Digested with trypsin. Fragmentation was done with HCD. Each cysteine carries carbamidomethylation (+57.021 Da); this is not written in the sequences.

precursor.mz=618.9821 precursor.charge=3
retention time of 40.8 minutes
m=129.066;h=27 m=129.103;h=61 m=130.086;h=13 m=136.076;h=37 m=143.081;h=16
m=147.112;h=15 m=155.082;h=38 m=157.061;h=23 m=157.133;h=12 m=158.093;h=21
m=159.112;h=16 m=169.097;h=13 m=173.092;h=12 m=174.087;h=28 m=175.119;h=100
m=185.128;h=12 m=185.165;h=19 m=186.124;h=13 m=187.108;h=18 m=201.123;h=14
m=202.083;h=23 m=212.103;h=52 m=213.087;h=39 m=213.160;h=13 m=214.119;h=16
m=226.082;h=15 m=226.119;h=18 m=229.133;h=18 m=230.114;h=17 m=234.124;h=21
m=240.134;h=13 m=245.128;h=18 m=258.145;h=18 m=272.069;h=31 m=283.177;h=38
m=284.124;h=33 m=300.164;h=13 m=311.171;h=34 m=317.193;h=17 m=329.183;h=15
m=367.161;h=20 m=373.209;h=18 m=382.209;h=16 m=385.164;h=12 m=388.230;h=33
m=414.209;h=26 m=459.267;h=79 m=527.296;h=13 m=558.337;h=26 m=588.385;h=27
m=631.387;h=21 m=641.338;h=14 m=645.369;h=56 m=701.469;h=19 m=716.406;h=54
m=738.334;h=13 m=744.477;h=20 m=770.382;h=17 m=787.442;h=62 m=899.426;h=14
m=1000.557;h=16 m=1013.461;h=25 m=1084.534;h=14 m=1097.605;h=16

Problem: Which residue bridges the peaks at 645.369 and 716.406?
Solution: The two peaks differ by 71.037; this matches alanine (A), residue mass 71.037.

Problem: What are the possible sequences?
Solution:
- NSPDATATPGGVAASVAAAAR, probability 0.99

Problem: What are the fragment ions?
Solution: y1 = 175.119 | y3 = 317.193 | y4 = 388.230 | y5 = 459.267 | y6 = 558.337 | y7 = 645.369 | y8 = 716.406 | y9 = 787.442 | y12 = 1000.557 | y13 = 1097.605 | b2 = 202.083 | y1-NH3 = 158.093 | y2-NH3 = 229.133 | y3-NH3 = 300.164 | a2 = 174.087 | internal-PGG = 212.103 | internal-GGV = 214.119 | internal-AAS = 230.114 | internal-ASV-H2O = 240.134 | internal-ASV = 258.145 | internal-PDA = 284.124 | internal-PGGV = 311.171 | internal-VAAS = 329.183 | internal-PGGVA = 382.209

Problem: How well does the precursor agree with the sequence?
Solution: Calculated m/z: 618.9817; error: +0.7 ppm.

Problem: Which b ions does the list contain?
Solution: b2.

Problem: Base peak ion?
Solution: Assignment for m/z 175.119: y1, i.e. the last residue (R), charge 1+.

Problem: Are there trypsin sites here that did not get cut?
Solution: None were missed.